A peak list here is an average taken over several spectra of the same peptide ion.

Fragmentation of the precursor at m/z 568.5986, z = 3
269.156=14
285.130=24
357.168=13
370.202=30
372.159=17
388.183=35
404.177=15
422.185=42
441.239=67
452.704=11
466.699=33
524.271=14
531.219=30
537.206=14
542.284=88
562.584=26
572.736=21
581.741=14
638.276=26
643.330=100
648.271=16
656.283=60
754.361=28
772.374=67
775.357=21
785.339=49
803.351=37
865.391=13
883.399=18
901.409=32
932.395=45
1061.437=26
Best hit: FHHFSFEETTATLH (very strong, 99%)
Elemental formula: C79H106N20O23
Cleavages seen: 10 of 13
Order not shown by the fragments: F1-H2, F4-S5, L13-H14
What each peak is:
y2+: 269.156
b2+: 285.130
y3+: 370.202
internal HFS: 372.159
b3-H2O+: 404.177
b3+: 422.185
y4+: 441.239
b7++: 466.699
y5-H2O+: 524.271
b8++: 531.219
y5+: 542.284
parent-H2O+++: 562.584
b9-H2O++: 572.736
b9++: 581.741
b5-H2O+: 638.276
y6+: 643.330
b5+: 656.283
y7-H2O+: 754.361
y7+: 772.374
a6+: 775.357
b6-H2O+: 785.339
b6+: 803.351
y8-H2O+: 883.399
y8+: 901.409
b7+: 932.395
b8+: 1061.437

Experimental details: Derived from Zea mays. Fragmentation type: CID.